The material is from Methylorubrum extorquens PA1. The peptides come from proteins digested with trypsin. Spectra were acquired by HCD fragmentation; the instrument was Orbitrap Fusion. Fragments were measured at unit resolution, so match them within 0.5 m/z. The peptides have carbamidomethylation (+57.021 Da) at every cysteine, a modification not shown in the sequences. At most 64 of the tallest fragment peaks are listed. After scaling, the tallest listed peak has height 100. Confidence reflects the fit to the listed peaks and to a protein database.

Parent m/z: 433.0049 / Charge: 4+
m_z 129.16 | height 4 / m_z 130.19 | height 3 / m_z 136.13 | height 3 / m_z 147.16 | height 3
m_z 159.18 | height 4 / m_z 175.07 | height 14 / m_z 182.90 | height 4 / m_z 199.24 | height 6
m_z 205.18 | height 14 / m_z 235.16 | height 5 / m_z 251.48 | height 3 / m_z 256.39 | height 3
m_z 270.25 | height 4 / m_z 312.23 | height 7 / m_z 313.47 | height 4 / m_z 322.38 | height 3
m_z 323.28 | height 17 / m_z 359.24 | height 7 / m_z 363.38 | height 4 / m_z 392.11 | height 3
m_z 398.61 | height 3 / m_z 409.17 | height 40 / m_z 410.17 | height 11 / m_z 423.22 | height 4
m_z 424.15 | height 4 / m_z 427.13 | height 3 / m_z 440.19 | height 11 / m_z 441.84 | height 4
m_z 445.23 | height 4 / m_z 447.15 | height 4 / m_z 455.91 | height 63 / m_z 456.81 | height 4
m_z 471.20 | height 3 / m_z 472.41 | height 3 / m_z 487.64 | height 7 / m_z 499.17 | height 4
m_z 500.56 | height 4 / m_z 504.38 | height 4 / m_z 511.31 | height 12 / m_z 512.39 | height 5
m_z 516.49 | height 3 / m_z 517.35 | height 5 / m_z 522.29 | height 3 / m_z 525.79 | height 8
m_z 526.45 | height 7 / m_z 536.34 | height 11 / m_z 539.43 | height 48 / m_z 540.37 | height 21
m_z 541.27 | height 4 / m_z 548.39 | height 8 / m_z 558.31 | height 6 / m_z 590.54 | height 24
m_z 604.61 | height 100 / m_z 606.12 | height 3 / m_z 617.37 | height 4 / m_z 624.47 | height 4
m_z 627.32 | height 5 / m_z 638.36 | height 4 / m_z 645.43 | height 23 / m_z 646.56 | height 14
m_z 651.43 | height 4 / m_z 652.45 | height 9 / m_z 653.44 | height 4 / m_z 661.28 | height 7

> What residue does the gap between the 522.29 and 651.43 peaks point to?
Gap 129.14: glutamate (E), residue mass 129.04.

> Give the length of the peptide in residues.
Number of residues: 15.

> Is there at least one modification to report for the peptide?
No, there is none to report.

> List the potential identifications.
IRVTAVRNPAELPHR
Est. probability: 98%
Not ruled out: n/a

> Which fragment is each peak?
y1: 175.07
y2: 312.23
y3: 409.17
y3^2: 205.18
y4: 522.29
y5: 651.43
y14^3: 539.43
b2: 270.25
b8^2: 455.91
b11^2: 604.61
y9-18^2: 536.34

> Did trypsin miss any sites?
Missed cleavages: 2; C-terminal to R2 and R7.